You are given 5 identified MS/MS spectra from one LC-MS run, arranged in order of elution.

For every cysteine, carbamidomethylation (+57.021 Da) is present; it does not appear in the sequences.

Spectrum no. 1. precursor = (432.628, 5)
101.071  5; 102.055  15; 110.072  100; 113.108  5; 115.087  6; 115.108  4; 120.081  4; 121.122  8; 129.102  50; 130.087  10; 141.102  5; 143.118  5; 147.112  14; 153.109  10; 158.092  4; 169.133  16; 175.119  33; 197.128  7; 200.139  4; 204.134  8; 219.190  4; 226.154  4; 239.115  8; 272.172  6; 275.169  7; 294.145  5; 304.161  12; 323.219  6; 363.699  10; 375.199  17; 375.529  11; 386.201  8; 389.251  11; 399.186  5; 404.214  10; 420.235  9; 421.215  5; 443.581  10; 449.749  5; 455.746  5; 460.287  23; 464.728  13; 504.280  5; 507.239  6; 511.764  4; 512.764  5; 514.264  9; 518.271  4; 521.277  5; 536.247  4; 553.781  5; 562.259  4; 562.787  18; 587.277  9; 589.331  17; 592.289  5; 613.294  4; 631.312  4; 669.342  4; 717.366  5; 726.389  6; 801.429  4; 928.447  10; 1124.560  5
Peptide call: PPKTHVTHHPVSDHEATLR [0.99]
Modifications: none; Measured neutral mass: 2158.104 Da
Annotated peaks:
110.07,imm H
175.12,y1
460.29,y4
562.79,y10++
589.33,y5
169.13,PV-CO internal
102.06,imm E
464.73,y8++
389.25,y3
375.53,y10+++
928.45,y8
363.70,y6++
514.26,y9++
239.12,TH internal
197.13,PV internal
726.39,y6
717.37,b13++
399.19,PVSD internal
449.75,b8++
421.22,y7++
1124.56,y10
553.78,y10-H2O++
536.25,PVSDH internal
158.09,y1-NH3
631.31,y11++
226.15,PK internal

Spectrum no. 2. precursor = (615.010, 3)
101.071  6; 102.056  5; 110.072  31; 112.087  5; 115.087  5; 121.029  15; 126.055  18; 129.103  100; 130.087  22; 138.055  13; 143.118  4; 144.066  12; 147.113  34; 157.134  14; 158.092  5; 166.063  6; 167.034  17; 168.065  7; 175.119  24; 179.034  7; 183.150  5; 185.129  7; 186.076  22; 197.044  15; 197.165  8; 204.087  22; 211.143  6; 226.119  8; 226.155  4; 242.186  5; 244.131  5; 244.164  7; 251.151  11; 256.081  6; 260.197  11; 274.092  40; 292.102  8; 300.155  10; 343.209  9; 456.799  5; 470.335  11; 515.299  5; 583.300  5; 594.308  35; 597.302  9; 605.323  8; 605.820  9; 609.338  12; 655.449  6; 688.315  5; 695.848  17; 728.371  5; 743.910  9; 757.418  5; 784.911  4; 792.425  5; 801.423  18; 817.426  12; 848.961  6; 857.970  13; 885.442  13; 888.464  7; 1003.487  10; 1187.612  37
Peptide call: KLDSEDKDKEGKPLLK [0.99]
Modifications: none; Species: Homo sapiens; Measured neutral mass: 1842.008 Da
Annotated peaks:
129.10,y1-H2O
147.11,y1
130.09,y1-NH3
801.42,y14++
857.97,y15++
609.34,parent-NH3+++
470.34,y4
260.20,y2
743.91,y13++
848.96,b15++
655.45,y6
102.06,imm E
792.43,b14++
456.80,y8++
242.19,b2
688.32,b6

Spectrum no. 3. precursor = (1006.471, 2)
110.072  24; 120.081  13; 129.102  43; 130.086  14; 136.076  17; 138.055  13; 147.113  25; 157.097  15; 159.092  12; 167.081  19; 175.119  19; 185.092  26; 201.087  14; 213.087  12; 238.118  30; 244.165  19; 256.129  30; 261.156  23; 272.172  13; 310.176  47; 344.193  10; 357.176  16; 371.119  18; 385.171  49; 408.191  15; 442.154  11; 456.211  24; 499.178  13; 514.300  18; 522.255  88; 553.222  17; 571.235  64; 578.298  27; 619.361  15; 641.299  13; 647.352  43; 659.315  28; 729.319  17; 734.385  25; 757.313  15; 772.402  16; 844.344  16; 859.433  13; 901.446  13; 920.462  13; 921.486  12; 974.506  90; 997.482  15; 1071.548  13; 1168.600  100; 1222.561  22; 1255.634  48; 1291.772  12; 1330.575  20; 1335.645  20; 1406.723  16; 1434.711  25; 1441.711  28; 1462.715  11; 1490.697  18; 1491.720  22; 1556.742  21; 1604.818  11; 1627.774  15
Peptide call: PSAEADWSPGLELHPDYK [0.99]
Modifications: none; Species: Homo sapiens; Measured neutral mass: 2010.927 Da
Annotated peaks:
1168.60,y10
522.26,y4
571.24,b6
385.17,b4
1255.63,y11
310.18,y2
647.35,PGLELH internal
129.10,y1-H2O
256.13,b3
238.12,b3-H2O
1441.71,y12
659.32,y5
185.09,b2
147.11,y1
456.21,b5
110.07,imm H
1556.74,y13
167.08,b2-H2O
1490.70,b14
136.08,imm Y
729.32,a7
553.22,b6-H2O
772.40,y6
357.18,a4
844.34,b8
1627.77,y14
157.10,a2
757.31,b7
130.09,y1-NH3
201.09,AE internal
641.30,y5-H2O
1071.55,y9
901.45,y7
213.09,PD internal
159.09,imm W

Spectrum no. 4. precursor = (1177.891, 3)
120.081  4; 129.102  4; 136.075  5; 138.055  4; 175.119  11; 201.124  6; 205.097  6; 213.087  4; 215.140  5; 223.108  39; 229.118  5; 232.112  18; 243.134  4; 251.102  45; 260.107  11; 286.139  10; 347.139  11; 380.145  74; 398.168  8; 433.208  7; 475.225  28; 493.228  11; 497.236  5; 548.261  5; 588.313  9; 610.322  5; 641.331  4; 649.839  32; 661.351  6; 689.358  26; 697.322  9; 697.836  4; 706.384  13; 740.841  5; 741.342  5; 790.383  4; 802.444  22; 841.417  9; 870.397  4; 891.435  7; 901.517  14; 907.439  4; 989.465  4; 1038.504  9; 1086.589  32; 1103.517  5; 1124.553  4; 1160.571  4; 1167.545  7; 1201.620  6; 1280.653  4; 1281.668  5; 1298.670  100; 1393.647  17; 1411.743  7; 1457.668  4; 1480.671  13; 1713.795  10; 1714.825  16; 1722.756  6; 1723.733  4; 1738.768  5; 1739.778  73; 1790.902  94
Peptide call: FEQEM(+15.99)ATVASSSSLEKSYELPDGQVITIGNER [0.90]
Modifications: oxidation on M5; Species: Homo sapiens; Measured neutral mass: 3530.651 Da
Annotated peaks:
1298.67,y12
1790.90,y16
380.15,SYE internal
251.10,SY internal
223.11,SY-CO internal
649.84,y12++
1086.59,y10
475.23,y4
689.36,y6
802.44,y7
901.52,y8
706.38,y13++
493.23,SYEL internal
175.12,y1
588.31,y5
398.17,PDGQ internal
1411.74,y13
201.12,TV internal
1201.62,y11
497.24,PDGQV internal
610.32,PDGQVI internal
136.08,imm Y
215.14,IT internal
213.09,PD internal
120.08,imm F
1280.65,y12-H2O
641.33,y12-NH3++
243.13,LE internal

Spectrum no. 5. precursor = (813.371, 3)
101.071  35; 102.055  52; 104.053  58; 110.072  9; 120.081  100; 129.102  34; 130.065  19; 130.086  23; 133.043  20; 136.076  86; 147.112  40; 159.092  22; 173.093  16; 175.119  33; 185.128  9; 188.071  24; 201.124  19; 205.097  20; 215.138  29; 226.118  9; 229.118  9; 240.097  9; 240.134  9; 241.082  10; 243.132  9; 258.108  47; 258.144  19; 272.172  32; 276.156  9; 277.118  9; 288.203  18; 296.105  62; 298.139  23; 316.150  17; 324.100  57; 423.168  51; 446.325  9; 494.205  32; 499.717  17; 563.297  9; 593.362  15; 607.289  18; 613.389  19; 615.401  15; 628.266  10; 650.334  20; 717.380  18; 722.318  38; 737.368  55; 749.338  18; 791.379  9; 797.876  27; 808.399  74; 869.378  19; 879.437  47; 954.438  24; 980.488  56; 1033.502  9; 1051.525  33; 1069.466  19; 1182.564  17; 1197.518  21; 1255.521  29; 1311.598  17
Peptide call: CYVALDFEQEMATAASSSSLEK via the M+1 peak [0.90]
Modifications: only the fixed ones; Measured neutral mass: 2437.091 Da (M+1 peak)
Annotated peaks:
120.08,imm F
136.08,imm Y
808.40,y8
296.11,a2
104.05,imm M
324.10,b2
980.49,y10
737.37,y7
102.06,imm E
423.17,b3
258.11,EQ internal
879.44,y9
147.11,y1
722.32,b6
101.07,imm Q
129.10,y1-H2O
1051.53,y11
494.21,b4
1255.52,b10
215.14,LE-CO internal
130.09,y1-NH3
133.04,a1
650.33,y6
258.14,y2-H2O
869.38,b7
201.12,SL internal
607.29,b5
1182.56,y12
1311.60,y13
173.09,AT internal
1033.50,y11-H2O
240.10,EQ-H2O internal
243.13,LE internal
563.30,y5
229.12,LD internal
185.13,AL internal
277.12,FE internal
791.38,y8-NH3
276.16,y2

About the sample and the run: The biological source of the sample is Homo sapiens. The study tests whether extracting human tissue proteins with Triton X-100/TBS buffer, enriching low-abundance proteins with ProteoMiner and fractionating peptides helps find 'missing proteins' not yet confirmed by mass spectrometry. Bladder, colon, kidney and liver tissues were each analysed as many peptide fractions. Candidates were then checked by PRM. The sample: material: liver tissue; method: LC-MS/MS, Q Exactive HF. Method used for fragmentation: HCD.